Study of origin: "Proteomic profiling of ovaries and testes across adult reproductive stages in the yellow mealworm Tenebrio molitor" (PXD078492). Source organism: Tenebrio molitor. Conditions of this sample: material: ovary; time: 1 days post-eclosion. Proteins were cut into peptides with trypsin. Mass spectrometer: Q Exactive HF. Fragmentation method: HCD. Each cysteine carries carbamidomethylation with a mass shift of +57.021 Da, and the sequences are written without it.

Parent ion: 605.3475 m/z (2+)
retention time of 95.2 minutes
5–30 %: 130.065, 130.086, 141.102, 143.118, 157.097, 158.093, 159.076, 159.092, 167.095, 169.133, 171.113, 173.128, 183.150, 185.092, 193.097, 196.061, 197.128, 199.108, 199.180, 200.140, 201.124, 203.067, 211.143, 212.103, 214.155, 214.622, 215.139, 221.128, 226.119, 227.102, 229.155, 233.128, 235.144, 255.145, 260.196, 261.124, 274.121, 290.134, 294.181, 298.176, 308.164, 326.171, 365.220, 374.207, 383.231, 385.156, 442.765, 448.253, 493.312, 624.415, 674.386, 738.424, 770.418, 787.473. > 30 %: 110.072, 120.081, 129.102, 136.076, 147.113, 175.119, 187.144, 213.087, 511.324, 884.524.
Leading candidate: DPIPYLPPVAK
P(correct): 0.99
Modifications: none
Cleavages seen: 5 of 10
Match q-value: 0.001
Protein match: U1 small nuclear ribonucleoprotein 70 kDa (GEV33_005018, A0A8J6HNM2)
Position in protein: 17-27
Stretches of unproven order: D1-P2, Y5-L6, P7-A10
Peak annotations: 129.102: y1-18, 130.086: y1-17, 136.076: imm(Y), 147.113: y1, 185.092: a2, 200.140: y2-18, 201.124: y2-17, 213.087: b2, 294.181: PPV internal, 298.176: a3, 308.164: b3-18, 326.171: b3, 365.220: PPVA internal, 374.207: IPY internal, 442.765: y8(2+), 511.324: y5, 787.473: y7, 884.524: y8